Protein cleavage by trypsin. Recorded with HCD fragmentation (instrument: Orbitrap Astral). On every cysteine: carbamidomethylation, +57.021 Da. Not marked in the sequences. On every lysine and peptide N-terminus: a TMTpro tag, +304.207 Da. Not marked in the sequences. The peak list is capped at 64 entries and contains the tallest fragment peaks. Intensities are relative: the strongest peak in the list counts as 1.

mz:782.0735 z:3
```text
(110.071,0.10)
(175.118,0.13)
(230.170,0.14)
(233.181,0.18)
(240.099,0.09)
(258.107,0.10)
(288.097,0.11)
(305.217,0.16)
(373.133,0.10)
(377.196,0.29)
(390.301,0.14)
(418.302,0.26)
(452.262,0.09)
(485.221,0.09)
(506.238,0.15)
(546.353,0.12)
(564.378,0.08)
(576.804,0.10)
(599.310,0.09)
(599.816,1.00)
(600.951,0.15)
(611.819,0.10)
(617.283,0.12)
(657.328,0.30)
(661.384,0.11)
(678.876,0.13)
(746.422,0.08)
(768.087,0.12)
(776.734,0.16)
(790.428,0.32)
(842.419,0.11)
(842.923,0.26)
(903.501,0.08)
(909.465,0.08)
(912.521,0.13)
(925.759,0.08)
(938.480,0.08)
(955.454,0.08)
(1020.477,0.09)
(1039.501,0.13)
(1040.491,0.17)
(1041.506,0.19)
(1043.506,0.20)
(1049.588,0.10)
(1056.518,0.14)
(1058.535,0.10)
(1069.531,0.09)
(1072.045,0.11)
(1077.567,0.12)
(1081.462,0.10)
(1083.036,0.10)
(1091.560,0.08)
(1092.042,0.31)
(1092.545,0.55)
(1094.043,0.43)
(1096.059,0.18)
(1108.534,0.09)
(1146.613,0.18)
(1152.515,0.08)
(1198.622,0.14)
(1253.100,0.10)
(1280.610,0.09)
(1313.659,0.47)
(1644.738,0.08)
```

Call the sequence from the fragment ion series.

Taking the precursor at m/z 782.0735 with its charge of 3+, we get a neutral mass of 2343.199 Da.

y ions, from the C-terminus, starting at water plus a proton (19.018):
y1 175.118: +156.100 = R
y3 377.196: +202.078 = possibly A + M, or D + S, or T + T
y4 506.238: +129.042 = E
y 1198.622: +692.384 = a gap, not read here
y 1313.659: +115.037 = a mass that would fit D
Intact peptide (MH+) less the final y ion: 1030.55 = a gap, not read here

b series, N-terminal end first, starting from the mass of a proton (1.007):
b1 418.302: +417.295 = L/I with the terminal +304.21
b2 546.353: +128.051 = Q
b3 661.384: +115.031 = D
b4 790.428: +129.044 = E
b5 903.501: +113.073 = L/I

From b 903.501, y 1313.659 and the neutral mass: 128.05 = Q

Combined: LQDELQ[115.037][692.384]E[202.078]R. These steps give only the mass of each gap. L is written for L/I.

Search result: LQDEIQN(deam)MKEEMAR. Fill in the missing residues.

115.037 = N(deam) (calculated 115.027)
692.384 = MK(tmtpro)E (calculated 692.385)
202.078 = MA (calculated 202.078)
Total: 2343.206 Da calculated, 2343.199 Da from the precursor.

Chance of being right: 99%
Peak identities: y7^2+ 599.82; y8 1313.66; b4 790.43; y8^2+ 657.33; y3 377.20; b1 418.30; y4 506.24; a1 390.30; y7 1198.62; y1 175.12; b2 546.35; b3 661.38; y11^2+ 842.42; internal-QDE 373.13; y13-NH3^2+ 955.45; b5 903.50